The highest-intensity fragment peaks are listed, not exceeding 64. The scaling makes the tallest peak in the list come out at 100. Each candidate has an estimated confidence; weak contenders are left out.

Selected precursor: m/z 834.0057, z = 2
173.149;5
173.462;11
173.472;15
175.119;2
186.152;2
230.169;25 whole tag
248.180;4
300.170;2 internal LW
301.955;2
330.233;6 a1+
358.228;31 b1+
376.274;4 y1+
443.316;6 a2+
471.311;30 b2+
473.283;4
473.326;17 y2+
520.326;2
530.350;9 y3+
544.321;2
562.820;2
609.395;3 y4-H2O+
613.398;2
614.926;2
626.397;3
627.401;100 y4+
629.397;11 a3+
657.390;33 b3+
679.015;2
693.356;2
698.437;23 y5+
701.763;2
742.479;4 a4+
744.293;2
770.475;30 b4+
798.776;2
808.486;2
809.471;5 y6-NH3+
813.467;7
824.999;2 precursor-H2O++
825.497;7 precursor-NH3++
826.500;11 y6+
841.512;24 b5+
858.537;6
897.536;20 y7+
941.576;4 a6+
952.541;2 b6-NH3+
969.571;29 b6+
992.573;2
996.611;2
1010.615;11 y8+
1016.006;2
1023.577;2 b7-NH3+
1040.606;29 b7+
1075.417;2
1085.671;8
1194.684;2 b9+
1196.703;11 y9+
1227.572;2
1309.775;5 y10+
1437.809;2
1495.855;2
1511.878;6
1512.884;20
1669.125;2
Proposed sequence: [TMT6plex]-QLWLAQAPGPK[TMT6plex] (99%)
Elemental formula: C73[13C]8H129N17[15N]2O18; Calculated monoisotopic mass: 1665.9972 Da; Error: -0.2 ppm; Bonds covered: 10 of 10; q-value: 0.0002; From protein: Peptidase A1 domain-containing protein (CTHT_0021410, G0S3I8); Protein positions: 414-424; Protein's organism: Chaetomium thermophilum; Neutral mass: 1665.997 Da; Residues whose order the peaks leave open: none

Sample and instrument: Sample origin: Thermochaetoides thermophila. Experimental condition: strain: CGMCC 3.17990; material: mycelium; medium: CCM medium; time: 3 days growth; temperature: 30, 50 and 55 °C mixed in one TMT set; fraction: 10. Protease for the digest: trypsin. Instrument and fragmentation method: Q Exactive Plus, HCD.